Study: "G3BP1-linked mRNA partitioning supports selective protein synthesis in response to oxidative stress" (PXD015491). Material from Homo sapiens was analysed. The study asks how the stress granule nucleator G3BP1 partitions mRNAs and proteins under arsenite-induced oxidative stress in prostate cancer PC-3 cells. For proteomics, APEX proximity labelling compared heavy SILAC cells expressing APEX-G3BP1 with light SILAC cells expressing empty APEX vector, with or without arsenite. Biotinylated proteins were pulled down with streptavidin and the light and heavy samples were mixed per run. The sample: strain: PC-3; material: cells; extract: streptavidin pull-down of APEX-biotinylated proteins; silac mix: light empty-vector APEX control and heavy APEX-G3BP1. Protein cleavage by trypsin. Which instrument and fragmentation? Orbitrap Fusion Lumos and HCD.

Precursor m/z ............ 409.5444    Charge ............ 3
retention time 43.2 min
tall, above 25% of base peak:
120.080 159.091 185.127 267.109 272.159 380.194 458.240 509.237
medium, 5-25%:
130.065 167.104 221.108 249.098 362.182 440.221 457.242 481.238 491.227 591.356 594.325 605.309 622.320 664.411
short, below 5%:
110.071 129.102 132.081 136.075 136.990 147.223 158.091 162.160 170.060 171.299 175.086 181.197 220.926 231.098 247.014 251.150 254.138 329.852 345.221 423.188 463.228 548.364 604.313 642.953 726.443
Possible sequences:
#1 EHLELFWSR[Label:13C(6)15N(4)] (confidence 99%)
Share of listed intensity explained: 81%
Bonds covered: 7 of 8
Precursor neutral mass: 1225.611 Da
Fragment matches: imm(F) = 120.080 | y3 = 458.240 | y2 = 272.159 | b2 = 267.109 | imm(W) = 159.091 | b4 = 509.237 | b3 = 380.194 | y1 = 185.127 | b2-18 = 249.098 | y4 = 605.309 | b4-18 = 491.227 | y3-17(2+) = 221.108 | b3-18 = 362.182 | b5 = 622.320 | a5 = 594.325 | a4 = 481.238 | b5-18 = 604.313 | internal HL = 251.150 | imm(H) = 110.071